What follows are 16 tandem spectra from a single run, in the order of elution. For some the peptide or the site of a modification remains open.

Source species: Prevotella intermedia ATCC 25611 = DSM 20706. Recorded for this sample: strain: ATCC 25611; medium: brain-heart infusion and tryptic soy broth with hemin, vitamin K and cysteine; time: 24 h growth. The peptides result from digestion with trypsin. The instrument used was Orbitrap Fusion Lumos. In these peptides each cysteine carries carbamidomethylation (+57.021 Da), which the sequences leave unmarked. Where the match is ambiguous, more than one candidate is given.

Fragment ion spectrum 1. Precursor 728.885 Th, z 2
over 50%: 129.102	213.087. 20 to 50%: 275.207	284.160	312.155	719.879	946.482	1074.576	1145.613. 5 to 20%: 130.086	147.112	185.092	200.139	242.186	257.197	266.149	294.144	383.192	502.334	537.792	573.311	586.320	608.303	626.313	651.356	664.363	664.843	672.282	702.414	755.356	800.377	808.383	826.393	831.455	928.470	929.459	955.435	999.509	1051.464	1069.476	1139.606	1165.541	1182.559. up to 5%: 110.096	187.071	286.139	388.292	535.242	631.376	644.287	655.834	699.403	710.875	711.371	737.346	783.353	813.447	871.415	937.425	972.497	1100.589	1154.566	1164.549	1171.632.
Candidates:
* (+26)-EGVAKDEAENLKK (prob. 85%)
* other (prob. 15%)
Mods: an acetaldehyde adduct on the N-terminus; Monoisotopic mass: 1455.7569 Da; Share of listed intensity explained: 86%; Measured neutral mass: 1455.755 Da; Order not fixed by the main ion series: none
What each peak is: 129.102 y1-H2O; 130.086 y1-NH3; 147.112 y1; 185.092 a2; 200.139 internal-AK; 213.087 b2; 242.186 internal-LK; 257.197 y2-H2O; 275.207 y2; 284.160 a3; 294.144 b3-H2O; 312.155 b3; 383.192 b4; 388.292 y3; 502.334 y4; 535.242 b10 2+; 537.792 y9 2+; 573.311 y10 2+; 608.303 b6-H2O; 626.313 b6; 631.376 y5; 651.356 y12 2+; 655.834 b12 2+; 702.414 y6; 719.879 prec-H2O 2+; 737.346 b7-H2O; 755.356 b7; 808.383 b8-H2O; 813.447 y7-H2O; 826.393 b8; 831.455 y7; 928.470 y8-H2O; 929.459 y8-NH3; 937.425 b9-H2O; 946.482 y8; 955.435 b9; 1051.464 b10-H2O; 1069.476 b10; 1074.576 y9; 1145.613 y10; 1154.566 a11; 1164.549 b11-H2O; 1165.541 b11-NH3; 1182.559 b11

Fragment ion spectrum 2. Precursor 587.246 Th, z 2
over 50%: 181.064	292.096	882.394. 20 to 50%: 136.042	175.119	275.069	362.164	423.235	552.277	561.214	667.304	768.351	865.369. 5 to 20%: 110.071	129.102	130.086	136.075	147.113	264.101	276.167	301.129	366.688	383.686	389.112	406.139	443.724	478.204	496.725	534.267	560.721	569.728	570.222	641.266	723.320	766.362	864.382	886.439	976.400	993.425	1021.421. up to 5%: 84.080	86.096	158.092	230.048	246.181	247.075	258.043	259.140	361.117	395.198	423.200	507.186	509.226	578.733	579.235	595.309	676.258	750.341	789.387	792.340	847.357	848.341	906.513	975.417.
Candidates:
* M(diox)QNTDEFTR (prob. 90%)
Mods: dioxidation on M1; Monoisotopic mass: 1172.4768 Da; Share of listed intensity explained: 59%; Measured neutral mass: 1172.477 Da; Order not fixed by the main ion series: M1-Q2
What each peak is: 136.042 a1; 158.092 y1-NH3; 175.119 y1; 259.140 y2-NH3; 264.101 a2; 275.069 b2-NH3; 276.167 y2; 292.096 b2; 389.112 b3-NH3; 406.139 b3; 423.235 y3; 496.725 y8-H2O 2+; 507.186 b4; 534.267 y4-H2O; 552.277 y4; 578.733 prec-NH3 2+; 579.235 prec-NH3 2+ 13C; 667.304 y5; 750.341 y6-H2O; 768.351 y6; 864.382 y7-H2O; 865.369 y7-NH3; 882.394 y7; 993.425 y8-NH3

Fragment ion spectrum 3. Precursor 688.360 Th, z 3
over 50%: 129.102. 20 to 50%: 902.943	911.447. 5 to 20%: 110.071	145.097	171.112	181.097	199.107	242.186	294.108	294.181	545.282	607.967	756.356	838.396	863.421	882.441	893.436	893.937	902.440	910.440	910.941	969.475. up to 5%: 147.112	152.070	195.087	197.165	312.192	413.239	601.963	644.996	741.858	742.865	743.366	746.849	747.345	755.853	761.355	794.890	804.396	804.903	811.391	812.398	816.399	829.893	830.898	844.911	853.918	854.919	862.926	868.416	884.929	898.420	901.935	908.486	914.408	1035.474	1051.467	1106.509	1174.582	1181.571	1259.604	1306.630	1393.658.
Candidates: unidentified
Measured neutral mass: 2062.058 Da

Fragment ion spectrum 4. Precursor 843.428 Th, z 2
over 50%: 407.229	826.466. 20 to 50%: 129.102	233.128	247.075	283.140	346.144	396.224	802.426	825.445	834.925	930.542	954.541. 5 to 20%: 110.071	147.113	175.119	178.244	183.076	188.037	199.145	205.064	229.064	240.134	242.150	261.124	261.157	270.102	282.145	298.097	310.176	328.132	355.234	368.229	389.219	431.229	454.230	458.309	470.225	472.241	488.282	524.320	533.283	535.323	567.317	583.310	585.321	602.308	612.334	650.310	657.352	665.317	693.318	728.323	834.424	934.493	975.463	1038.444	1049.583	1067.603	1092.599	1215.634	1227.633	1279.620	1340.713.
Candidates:
* (ac)-GM(ox)VLCHPGQIKPYK (prob. 60%)
* other (prob. 40%)
Measured neutral mass: 1684.841 Da
What each peak is: 110.071 imm(H); 129.102 y1-H2O; 147.113 y1; 183.076 b2-CH4SO; 229.064 b2-H2O; 247.075 b2; 282.145 b3-CH4SO; 283.140 internal-PGQ; 310.176 y2; 328.132 b3-H2O; 346.144 b3; 389.219 y3-H2O; 396.224 internal-PGQI; 407.229 y3; 524.320 internal-PGQIK; 535.323 y4; 834.424 prec-H2O 2+; 834.925 prec-H2O 2+ 13C; 930.542 y8; 1038.444 b9; 1067.603 y9; 1215.634 b11-CH4SO; 1227.633 y10; 1279.620 b11; 1340.713 y11

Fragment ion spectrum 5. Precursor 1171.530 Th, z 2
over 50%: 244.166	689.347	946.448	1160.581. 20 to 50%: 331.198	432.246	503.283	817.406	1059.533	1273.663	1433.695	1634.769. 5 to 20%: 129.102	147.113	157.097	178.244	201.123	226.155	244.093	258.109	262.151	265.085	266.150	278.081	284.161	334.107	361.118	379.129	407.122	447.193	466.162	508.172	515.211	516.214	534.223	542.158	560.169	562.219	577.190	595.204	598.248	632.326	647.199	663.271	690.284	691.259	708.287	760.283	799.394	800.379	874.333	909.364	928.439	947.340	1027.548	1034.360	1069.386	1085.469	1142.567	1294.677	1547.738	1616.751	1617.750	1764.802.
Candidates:
* LSTM(diox)NESNCITLEQGEATSPK (prob. 90%)
Mods: dioxidation on M4; Monoisotopic mass: 2341.0414 Da; Share of listed intensity explained: 83%; Measured neutral mass: 2341.045 Da; Order not fixed by the main ion series: L1-S2, T3-E6
What each peak is: 129.102 y1-H2O; 147.113 y1; 201.123 b2; 226.155 y2-H2O; 244.093 internal-NE; 244.166 y2; 258.109 internal-EQ; 265.085 internal-TM(diox); 278.081 internal-M(diox)N; 284.161 b3-H2O; 331.198 y3; 361.118 internal-TM(diox)N-H2O; 379.129 internal-TM(diox)N; 407.122 internal-M(diox)NE; 432.246 y4; 447.193 b4-H2O; 466.162 internal-STM(diox)N; 503.283 y5; 508.172 internal-TM(diox)NE; 562.219 b5-NH3; 632.326 y6; 689.347 y7; 690.284 b6-H2O; 691.259 b6-NH3; 708.287 b6; 799.394 y8-H2O; 800.379 y8-NH3; 817.406 y8; 909.364 b8; 928.439 y9-H2O; 946.448 y9; 1059.533 y10; 1069.386 b9; 1142.567 y11-H2O; 1160.581 y11; 1273.663 y12; 1433.695 y13; 1547.738 y14; 1616.751 y15-H2O; 1617.750 y15-NH3; 1634.769 y15

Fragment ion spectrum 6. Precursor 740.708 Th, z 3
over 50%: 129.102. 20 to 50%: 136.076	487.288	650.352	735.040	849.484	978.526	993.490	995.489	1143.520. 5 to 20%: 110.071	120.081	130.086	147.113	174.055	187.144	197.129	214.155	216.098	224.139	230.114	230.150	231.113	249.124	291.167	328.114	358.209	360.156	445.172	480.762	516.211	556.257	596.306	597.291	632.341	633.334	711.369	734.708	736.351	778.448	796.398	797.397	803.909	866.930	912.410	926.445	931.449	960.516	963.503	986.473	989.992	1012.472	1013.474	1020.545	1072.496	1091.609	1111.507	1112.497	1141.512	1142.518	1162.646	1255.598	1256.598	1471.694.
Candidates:
* QLKEDPW(diox)EAIEAKYPVGSK (prob. 90%)
Mods: dioxidation on W7; Monoisotopic mass: 2219.1110 Da; Share of listed intensity explained: 59%; Measured neutral mass: 2219.102 Da; Order not fixed by the main ion series: Q1-L2, K3-D5, W7-E8, P15-V16, G17-S18
What each peak is: 129.102 y1-H2O; 130.086 y1-NH3; 136.076 imm(Y); 147.113 y1; 197.129 internal-PV; 214.155 a2; 224.139 b2-H2O; 291.167 y3; 445.172 internal-PW(diox)E; 480.762 y9-H2O 2+; 487.288 y5; 516.211 internal-PW(diox)EA; 556.257 b9-H2O 2+; 596.306 b5-H2O; 597.291 b5-NH3; 632.341 y6-H2O; 650.352 y6; 711.369 b6; 734.708 prec-H2O 3+; 735.040 prec-NH3 3+; 778.448 y7; 803.909 y14 2+; 849.484 y8; 912.410 b7-NH3; 960.516 y9-H2O; 978.526 y9; 989.992 y17 2+; 1091.609 y10; 1111.507 b9-H2O; 1112.497 b9-NH3; 1162.646 y11

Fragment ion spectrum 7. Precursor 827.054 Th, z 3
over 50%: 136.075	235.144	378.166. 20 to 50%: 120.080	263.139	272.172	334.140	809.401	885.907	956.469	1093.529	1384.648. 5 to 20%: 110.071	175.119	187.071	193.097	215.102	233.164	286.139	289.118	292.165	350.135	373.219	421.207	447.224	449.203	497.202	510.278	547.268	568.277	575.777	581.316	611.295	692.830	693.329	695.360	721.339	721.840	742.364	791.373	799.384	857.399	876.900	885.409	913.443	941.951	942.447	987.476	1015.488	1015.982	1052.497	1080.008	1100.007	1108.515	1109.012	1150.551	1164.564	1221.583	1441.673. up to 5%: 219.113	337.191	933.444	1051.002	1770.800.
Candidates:
* YVDAFIDGGVGYT(fo)HFNNAHTPR (prob. 85%)
* other (prob. 15%)
Mods: formylation on T13; Monoisotopic mass: 2478.1353 Da; Share of listed intensity explained: 69%; Measured neutral mass: 2478.140 Da; Order not fixed by the main ion series: Y1-V2, D7-T13
What each peak is: 110.071 imm(H); 120.080 imm(F); 136.075 imm(Y); 175.119 y1; 187.071 internal-DA; 215.102 internal-VD; 219.113 internal-AF; 235.144 a2; 263.139 b2; 272.172 y2; 286.139 internal-VDA; 334.140 internal-DAF; 350.135 internal-GYT(fo); 373.219 y3; 378.166 b3; 421.207 a4; 447.224 internal-DAFI; 449.203 b4; 510.278 y4; 547.268 y9 2+; 581.316 y5; 695.360 y6; 809.401 y7; 876.900 y16-H2O 2+; 885.907 y16 2+; 933.444 y17-H2O 2+; 942.447 y17 2+; 956.469 y8; 1015.982 y18 2+; 1093.529 y9; 1100.007 y20-H2O 2+; 1109.012 y20 2+; 1770.800 y16

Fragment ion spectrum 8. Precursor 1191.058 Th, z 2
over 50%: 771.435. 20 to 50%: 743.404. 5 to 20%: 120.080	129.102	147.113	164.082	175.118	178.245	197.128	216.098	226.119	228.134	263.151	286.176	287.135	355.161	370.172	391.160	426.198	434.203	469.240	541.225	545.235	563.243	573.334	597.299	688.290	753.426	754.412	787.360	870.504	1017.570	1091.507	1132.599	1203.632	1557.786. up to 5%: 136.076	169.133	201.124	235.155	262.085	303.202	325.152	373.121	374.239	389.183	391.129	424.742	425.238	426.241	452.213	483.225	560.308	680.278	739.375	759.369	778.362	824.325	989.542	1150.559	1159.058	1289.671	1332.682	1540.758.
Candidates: no peptide assigned
Measured neutral mass: 2380.101 Da

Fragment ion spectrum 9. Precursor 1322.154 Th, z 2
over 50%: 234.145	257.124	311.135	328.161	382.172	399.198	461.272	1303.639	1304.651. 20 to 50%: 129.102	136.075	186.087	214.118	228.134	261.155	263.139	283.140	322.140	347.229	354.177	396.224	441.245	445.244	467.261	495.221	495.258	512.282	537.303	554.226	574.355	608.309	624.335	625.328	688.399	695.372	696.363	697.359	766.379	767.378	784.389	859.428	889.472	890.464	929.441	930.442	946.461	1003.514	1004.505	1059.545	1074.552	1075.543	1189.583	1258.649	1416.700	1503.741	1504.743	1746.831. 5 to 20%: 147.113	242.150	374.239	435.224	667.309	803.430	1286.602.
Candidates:
* ANAAALQGSLDQSLNNANSN(deam)NINISK (prob. 45%)
* ANAAALQGSLDQSLNNAN(deam)SNNINISK (prob. 25%)
* ANAAALQGSLDQSLNN(deam)ANSNNINISK (prob. 25%)
The site of the modification is ambiguous.
Measured neutral mass: 2642.293 Da
What each peak is (top candidate): 129.102 y1-H2O; 147.113 y1; 186.087 b2; 214.118 internal-AAA; 228.134 internal-LN; 234.145 y2; 242.150 internal-LQ; 257.124 b3; 311.135 b4-NH3; 328.161 b4; 347.229 y3; 382.172 b5-NH3; 399.198 b5; 461.272 y4; 495.258 b6-NH3; 512.282 b6; 574.355 y5; 688.399 y6; 697.359 b8; 766.379 b9-H2O; 784.389 b9; 803.430 y7; 890.464 y8; 1004.505 y9; 1075.543 y10; 1189.583 y11; 1286.602 y12-NH3; 1416.700 y13; 1503.741 y14; 1504.743 y14 13C; 1746.831 y16

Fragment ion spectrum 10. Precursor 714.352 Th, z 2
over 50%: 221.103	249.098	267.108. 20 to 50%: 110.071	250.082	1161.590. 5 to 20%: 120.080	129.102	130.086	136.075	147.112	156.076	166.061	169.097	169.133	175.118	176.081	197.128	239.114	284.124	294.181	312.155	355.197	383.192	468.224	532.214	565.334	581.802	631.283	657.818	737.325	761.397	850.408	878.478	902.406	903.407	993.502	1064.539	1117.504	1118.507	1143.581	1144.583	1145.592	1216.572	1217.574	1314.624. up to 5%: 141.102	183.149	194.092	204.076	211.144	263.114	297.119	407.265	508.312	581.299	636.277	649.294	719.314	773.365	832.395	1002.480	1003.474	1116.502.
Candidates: unknown
Measured neutral mass: 1426.689 Da

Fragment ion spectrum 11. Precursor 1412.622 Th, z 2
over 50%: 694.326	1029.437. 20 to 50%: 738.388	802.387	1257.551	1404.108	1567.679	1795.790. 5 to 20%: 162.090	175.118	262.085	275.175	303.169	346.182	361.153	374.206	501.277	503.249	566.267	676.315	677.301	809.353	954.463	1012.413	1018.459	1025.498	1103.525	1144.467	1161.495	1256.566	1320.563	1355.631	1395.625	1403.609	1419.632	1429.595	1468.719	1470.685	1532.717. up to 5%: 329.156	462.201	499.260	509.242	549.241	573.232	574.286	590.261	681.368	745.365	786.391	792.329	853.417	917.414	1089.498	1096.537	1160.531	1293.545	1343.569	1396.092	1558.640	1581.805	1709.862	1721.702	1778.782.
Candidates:
* (ac)-IYAEAGWNRYEGDLDGYDQGYGNR (prob. 40%)
* other (prob. 60%)
Measured neutral mass: 2823.229 Da
What each peak is: 175.118 y1; 329.156 y3-NH3; 346.182 y3; 509.242 y4; 549.241 y5-NH3; 566.267 y5; 677.301 y6-NH3; 694.326 y6; 792.329 y7-NH3; 809.353 y7; 1012.413 y9-NH3; 1029.437 y9; 1103.525 b9; 1144.467 y10; 1257.551 y11; 1395.625 b11; 1403.609 prec-H2O 2+; 1404.108 prec-NH3 2+; 1429.595 y13; 1558.640 y14; 1567.679 b13; 1721.702 y15; 1795.790 b15

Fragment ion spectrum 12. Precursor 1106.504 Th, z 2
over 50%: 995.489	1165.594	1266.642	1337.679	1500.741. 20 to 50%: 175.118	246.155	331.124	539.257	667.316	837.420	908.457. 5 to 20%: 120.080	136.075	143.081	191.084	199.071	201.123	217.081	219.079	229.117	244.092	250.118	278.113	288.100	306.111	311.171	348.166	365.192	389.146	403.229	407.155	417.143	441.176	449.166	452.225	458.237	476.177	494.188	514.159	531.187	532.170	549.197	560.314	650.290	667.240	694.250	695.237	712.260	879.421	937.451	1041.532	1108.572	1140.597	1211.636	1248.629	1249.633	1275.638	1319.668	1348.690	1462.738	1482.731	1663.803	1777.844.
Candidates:
* SMSENYYATGLSAGIQSSW(kyn)R (prob. 45%)
* SMSENYYATGISAGIQSSW(kyn)R (prob. 45%)
The I/L forms fit the peaks equally well.
Measured neutral mass: 2210.993 Da
What each peak is (top candidate): 136.075 imm(Y); 175.118 y1; 191.084 a2; 199.071 internal-SE-H2O; 201.123 internal-LS; 217.081 internal-SE; 219.079 b2; 244.092 internal-EN; 278.113 a3; 288.100 b3-H2O; 306.111 b3; 331.124 internal-SEN; 348.166 y2-NH3; 365.192 y2; 389.146 internal-ENY-H2O; 407.155 internal-ENY; 417.143 b4-H2O; 441.176 internal-NYY; 452.225 y3; 494.188 internal-SENY; 531.187 b5-H2O; 532.170 b5-NH3; 539.257 y4; 549.197 b5; 650.290 y5-NH3; 667.316 y5; 694.250 b6-H2O; 695.237 b6-NH3; 712.260 b6; 837.420 y7; 908.457 y8; 995.489 y9; 1108.572 y10; 1165.594 y11; 1248.629 y12-H2O; 1249.633 y12-H2O 13C; 1266.642 y12; 1319.668 y13-H2O; 1337.679 y13; 1482.731 y14-H2O; 1500.741 y14; 1663.803 y15; 1777.844 y16

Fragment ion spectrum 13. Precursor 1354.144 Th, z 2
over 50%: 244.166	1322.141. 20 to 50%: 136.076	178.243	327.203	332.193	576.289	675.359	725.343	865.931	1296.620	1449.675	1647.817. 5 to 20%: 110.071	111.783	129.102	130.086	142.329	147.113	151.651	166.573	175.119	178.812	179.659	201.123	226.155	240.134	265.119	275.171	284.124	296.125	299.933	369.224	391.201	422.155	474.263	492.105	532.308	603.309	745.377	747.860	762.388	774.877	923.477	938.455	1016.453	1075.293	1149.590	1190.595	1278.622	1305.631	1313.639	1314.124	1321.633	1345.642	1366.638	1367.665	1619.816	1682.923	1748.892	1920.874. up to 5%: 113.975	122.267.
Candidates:
* (+26)-EQCGPALRPIEGDVVTYEEFM(ox)PK (prob. 35%)
* other (prob. 65%)
Measured neutral mass: 2706.273 Da
What each peak is: 129.102 y1-H2O; 130.086 y1-NH3; 136.076 imm(Y); 147.113 y1; 226.155 y2-H2O; 244.166 y2; 284.124 b2; 327.203 y3-CH4SO; 391.201 y3; 422.155 internal-YEE; 725.343 b13 2+; 774.877 b14 2+; 865.931 b16-H2O 2+; 938.455 b8; 1322.141 prec-CH4SO 2+; 1449.675 b13; 1619.816 a15; 1647.817 b15

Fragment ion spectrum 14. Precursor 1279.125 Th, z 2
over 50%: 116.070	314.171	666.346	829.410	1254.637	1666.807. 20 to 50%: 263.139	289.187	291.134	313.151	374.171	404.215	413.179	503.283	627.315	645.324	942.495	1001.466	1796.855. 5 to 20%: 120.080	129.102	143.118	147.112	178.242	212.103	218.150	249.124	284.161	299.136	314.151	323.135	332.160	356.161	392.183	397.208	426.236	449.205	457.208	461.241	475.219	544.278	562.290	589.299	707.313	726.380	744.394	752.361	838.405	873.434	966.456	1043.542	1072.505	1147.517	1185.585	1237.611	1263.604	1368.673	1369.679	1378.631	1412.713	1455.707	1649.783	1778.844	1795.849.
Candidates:
* GIE(me)FTTVEPNSNPNTLYYVDAAK (prob. 85%)
* other (prob. 15%)
Mods: methylation on E3; Monoisotopic mass: 2556.2384 Da; Share of listed intensity explained: 72%; Measured neutral mass: 2556.235 Da; Order not fixed by the main ion series: G1-E3, T6-V7, P9-N10, P13-N14
What each peak is: 120.080 imm(F); 129.102 y1-H2O; 143.118 a2; 147.112 y1; 212.103 internal-PN; 218.150 y2; 249.124 internal-FT; 263.139 internal-YV; 289.187 y3; 291.134 internal-E(me)F; 299.136 internal-PNS; 313.151 internal-PNT; 314.171 b3; 374.171 internal-E(me)FT-H2O; 392.183 internal-E(me)FT; 404.215 y4; 413.179 internal-PNSN; 426.236 internal-PNTL; 449.205 internal-YVDA; 461.241 b4; 503.283 y5; 544.278 b5-H2O; 562.290 b5; 589.299 internal-PNTLY; 645.324 b6-H2O; 666.346 y6; 744.394 b7-H2O; 752.361 internal-PNTLYY; 829.410 y7; 873.434 b8-H2O; 942.495 y8; 1043.542 y9; 1237.611 y11-NH3; 1254.637 y11; 1368.673 y12; 1369.679 y12 13C; 1455.707 y13; 1649.783 y15-NH3; 1666.807 y15; 1795.849 y16; 1796.855 y16 13C

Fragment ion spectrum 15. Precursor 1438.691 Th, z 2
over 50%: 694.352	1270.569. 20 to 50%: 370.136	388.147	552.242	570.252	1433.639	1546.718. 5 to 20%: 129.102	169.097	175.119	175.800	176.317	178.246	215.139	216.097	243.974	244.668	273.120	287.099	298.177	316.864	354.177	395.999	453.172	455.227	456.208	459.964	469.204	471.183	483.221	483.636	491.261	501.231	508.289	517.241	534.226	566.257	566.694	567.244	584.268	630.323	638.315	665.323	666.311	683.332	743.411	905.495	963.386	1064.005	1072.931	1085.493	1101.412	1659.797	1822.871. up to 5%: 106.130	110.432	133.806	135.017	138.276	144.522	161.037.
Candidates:
* N(deam)GNTITVPAGQYILYGQFEDGEYGIR (prob. 85%)
* other (prob. 15%)
Mods: deamidation on N1; Monoisotopic mass: 2875.3665 Da; Share of listed intensity explained: 60%; Measured neutral mass: 2875.367 Da; Order not fixed by the main ion series: N1-N3, T6-Q11, G16-Q17, F18-D20, G21-E22, Y23-I25
What each peak is: 169.097 internal-PA; 175.119 y1; 215.139 internal-TI; 216.097 internal-NT; 273.120 internal-GNT; 287.099 b3; 298.177 internal-TVP; 354.177 internal-PAGQ; 370.136 b4-H2O; 388.147 b4; 483.221 b5-H2O; 491.261 y4-NH3; 501.231 b5; 508.289 y4; 517.241 internal-PAGQY; 584.268 b6-H2O; 630.323 internal-PAGQYI; 683.332 b7-H2O; 694.352 y6; 1085.493 y9; 1270.569 y11; 1433.639 y12; 1546.718 y13; 1659.797 y14; 1822.871 y15

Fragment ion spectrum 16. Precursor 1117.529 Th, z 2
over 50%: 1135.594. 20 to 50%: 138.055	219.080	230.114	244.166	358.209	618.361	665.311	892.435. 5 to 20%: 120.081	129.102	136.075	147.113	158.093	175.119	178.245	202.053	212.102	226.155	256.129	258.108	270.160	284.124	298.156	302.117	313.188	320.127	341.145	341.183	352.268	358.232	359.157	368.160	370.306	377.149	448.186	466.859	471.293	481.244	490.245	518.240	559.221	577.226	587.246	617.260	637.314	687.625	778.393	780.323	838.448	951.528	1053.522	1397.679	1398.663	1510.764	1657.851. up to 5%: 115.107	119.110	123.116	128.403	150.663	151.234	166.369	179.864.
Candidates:
* AM(ox)TQEFIDEW(ox)LGYFINPK (prob. 70%)
* other (prob. 30%)
Measured neutral mass: 2233.043 Da
What each peak is: 120.081 imm(F); 129.102 y1-H2O; 136.075 imm(Y); 147.113 y1; 219.080 b2; 226.155 y2-H2O; 244.166 y2; 256.129 b3-CH4SO; 302.117 b3-H2O; 320.127 b3; 341.145 internal-TQE-H2O; 341.183 y3-NH3; 358.209 y3; 359.157 internal-TQE; 368.160 internal-GYF; 377.149 internal-M(ox)TQ; 448.186 b4; 471.293 y4; 481.244 internal-LGYF; 559.221 b5-H2O; 577.226 b5; 618.361 y5; 838.448 y7; 951.528 y8; 1397.679 y11; 1510.764 y12